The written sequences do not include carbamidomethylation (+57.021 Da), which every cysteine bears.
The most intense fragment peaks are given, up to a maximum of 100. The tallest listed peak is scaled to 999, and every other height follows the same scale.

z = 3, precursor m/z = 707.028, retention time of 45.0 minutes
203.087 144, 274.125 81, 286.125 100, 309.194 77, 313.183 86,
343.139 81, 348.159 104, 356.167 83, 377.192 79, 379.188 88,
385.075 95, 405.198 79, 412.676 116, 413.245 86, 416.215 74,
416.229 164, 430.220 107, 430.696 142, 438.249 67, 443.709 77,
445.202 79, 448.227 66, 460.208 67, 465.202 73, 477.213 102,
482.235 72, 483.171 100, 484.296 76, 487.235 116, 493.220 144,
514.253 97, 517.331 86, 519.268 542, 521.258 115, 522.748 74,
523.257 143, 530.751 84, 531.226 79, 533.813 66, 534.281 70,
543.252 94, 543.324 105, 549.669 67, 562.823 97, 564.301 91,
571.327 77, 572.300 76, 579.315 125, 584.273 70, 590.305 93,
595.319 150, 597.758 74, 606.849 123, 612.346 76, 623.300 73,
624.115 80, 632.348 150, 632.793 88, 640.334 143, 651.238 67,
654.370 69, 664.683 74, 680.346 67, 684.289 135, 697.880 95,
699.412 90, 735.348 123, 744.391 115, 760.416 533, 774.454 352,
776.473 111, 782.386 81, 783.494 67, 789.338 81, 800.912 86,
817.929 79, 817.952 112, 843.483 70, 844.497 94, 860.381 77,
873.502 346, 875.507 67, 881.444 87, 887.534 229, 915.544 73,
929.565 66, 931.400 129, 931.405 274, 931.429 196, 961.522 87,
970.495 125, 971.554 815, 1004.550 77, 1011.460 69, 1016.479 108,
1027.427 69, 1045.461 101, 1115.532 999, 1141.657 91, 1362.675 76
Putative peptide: AAERDETSALAMLQLAAAMR
Match probability: 99%
Other candidates: none
Modified residues: none
Chemical formula: C87H151N27O30S2
Calculated monoisotopic mass: 2118.0562 Da
Explained intensity: 30%
Backbone bonds with an ion: 11 of 19
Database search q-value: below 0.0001
Protein match: Low temperature requirement protein A (CCNA_01286, A0A0H3C920)
Position in protein: 56-75
Organism: Caulobacter vibrioides
Observed mass: 2118.062 Da
Assigned peaks: {"377.192": "y3", "430.220": "y4-H2O", "430.696": "b8++", "448.227": "y4", "519.268": "y5", "522.748": "b10++", "543.252": "b5", "632.348": "y6", "735.348": "b14-H2O++", "760.416": "y7", "800.912": "b15++", "860.381": "b8", "873.502": "y8", "931.405": "b9", "1004.550": "y9", "1115.532": "b11"}

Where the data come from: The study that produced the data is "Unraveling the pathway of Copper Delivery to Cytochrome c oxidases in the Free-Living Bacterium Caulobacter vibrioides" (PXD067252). Sample: Caulobacter vibrioides NA1000. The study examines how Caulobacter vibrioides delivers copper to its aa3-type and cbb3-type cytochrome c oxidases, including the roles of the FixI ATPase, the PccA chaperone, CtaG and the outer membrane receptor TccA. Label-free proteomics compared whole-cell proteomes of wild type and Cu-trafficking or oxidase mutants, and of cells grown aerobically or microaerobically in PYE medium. Sample conditions: strain: NA1000; material: whole cells. Digestion of the proteins employed trypsin. The spectra were recorded on timsTOF Pro.